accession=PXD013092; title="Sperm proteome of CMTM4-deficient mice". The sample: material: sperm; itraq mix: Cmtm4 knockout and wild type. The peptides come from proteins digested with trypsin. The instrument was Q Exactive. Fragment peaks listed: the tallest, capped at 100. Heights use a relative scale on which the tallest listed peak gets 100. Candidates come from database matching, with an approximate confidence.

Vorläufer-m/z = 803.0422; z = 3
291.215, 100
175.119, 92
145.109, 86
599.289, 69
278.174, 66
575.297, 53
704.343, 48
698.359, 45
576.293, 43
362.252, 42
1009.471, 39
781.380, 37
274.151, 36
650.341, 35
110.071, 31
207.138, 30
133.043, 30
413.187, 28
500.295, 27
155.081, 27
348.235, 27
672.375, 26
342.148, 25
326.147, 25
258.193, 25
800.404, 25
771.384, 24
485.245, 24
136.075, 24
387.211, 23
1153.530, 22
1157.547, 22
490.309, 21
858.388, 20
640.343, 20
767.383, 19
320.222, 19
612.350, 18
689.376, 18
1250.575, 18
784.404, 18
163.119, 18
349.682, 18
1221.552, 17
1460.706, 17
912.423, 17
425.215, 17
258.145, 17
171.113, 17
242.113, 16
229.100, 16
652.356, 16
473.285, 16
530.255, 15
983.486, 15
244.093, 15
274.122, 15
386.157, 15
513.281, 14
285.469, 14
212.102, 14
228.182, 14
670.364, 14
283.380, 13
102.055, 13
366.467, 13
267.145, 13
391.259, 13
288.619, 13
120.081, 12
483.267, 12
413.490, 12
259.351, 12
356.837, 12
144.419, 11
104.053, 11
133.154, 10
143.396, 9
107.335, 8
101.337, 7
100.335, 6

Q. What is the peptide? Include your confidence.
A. [iTRAQ4plex]-EPNNVC[Carbamidomethyl]LGEPGSPMMC[Carbamidomethyl]QAK[iTRAQ4plex], 99%

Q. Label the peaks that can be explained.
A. 102.055: E immonium, 104.053: M immonium, 133.043: C(cam) immonium, 145.109: whole tag, 242.113: internal-PGS, 274.151: b1, 291.215: y1, 326.147: internal-PNN, 362.252: y2, 425.215: internal-PNNV, 473.285: y3-NH3, 485.245: b3, 490.309: y3, 599.289: b4, 650.341: y4, 670.364: a5, 698.359: b5, 781.380: y5, 858.388: b6, 912.423: y6, 1009.471: y7, 1153.530: y9, 1157.547: b9, 1250.575: y10

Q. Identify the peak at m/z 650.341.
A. It is y4 at m/z 650.341: the last 4 residues (CQAK), charge 1+.

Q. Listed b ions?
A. b1, b3, b4, b5, b6 and b9.

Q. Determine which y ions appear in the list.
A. y1, y2, y3, y4, y5, y6, y7, y9 and y10.

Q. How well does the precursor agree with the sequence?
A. Referenced to the computed m/z of 803.0421, the error is +0.2 ppm.